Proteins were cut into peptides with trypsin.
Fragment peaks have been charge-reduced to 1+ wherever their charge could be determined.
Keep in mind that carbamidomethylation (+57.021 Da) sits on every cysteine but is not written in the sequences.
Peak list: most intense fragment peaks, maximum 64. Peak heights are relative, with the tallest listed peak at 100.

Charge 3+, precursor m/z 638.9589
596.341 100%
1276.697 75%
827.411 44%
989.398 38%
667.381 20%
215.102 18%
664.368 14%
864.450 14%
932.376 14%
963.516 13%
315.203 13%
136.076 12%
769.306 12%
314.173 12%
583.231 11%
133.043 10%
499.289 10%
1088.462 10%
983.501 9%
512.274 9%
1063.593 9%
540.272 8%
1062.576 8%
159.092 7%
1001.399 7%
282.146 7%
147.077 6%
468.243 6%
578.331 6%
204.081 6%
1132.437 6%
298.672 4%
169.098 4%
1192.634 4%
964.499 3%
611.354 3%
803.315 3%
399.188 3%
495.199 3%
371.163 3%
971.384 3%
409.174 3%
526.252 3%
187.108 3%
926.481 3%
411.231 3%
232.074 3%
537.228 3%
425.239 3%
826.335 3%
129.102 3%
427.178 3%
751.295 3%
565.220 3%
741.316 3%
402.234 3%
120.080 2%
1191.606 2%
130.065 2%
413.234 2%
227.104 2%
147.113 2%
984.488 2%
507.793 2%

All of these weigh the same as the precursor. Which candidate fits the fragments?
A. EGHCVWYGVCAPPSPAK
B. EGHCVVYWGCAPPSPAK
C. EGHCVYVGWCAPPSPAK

Select A (EGHCVWYGVCAPPSPAK).

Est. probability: 0.99
Assigned peaks: y6 = 596.341; y8 = 827.411; b8 = 989.398; y7 = 667.381; b7 = 932.376; y3 = 315.203; Imm-Y = 136.076; b6 = 769.306; b5 = 583.231; Imm-C(cam) = 133.043; y5 = 499.289; b9 = 1088.462; y10 = 983.501; Imm-W = 159.092; internal PPS = 282.146; y6-H2O = 578.331; internal CA-CO = 204.081; y6++ = 298.672; internal AP = 169.098; b8++ = 495.199; b8-H2O = 971.384; y9 = 926.481; internal CA = 232.074; y1-H2O = 129.102; b6-H2O = 751.295; b5-H2O = 565.220; a6 = 741.316; y4 = 402.234; y1 = 147.113